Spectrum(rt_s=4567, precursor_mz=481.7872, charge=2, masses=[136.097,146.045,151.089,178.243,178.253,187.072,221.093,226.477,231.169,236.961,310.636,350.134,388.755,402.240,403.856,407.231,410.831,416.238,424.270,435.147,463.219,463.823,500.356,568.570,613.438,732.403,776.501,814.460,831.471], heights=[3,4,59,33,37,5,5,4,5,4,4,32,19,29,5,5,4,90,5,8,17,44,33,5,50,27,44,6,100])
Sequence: DAYIRIVL - 0.99
Calculated mass: 961.5597 Da
Precursor error: +0.2 ppm
Explained intensity: 63%
Source protein: Engulfment and cell motility protein 1 (ELMO1, Q92556)
Organism: Homo sapiens
Measured neutral mass: 961.560 Da
Residues the ladder does not order: R5-I6
Fragment annotation: 187.07 b2; 231.17 y2; 350.13 b3; 388.76 y6^2+; 407.23 b7-18^2+; 416.24 b7^2+; 424.27 y7^2+; 463.22 b4; 500.36 y4; 613.44 y5; 732.40 b6; 776.50 y6; 831.47 b7

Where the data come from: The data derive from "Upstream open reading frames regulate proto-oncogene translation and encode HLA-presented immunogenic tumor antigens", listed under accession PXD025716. Sample: Homo sapiens. Conditions of this sample: material: CD34-enriched hematopoietic progenitor cells from mobilized blood; clinical group: benign (no hematological malignancy); extract: HLA class I peptides (W6/32 immunoaffinity); method: nano-LC-MS/MS, Orbitrap Fusion Lumos, CID, positive. Which protease was used? None; the peptides were measured undigested. Method used for fragmentation: CID.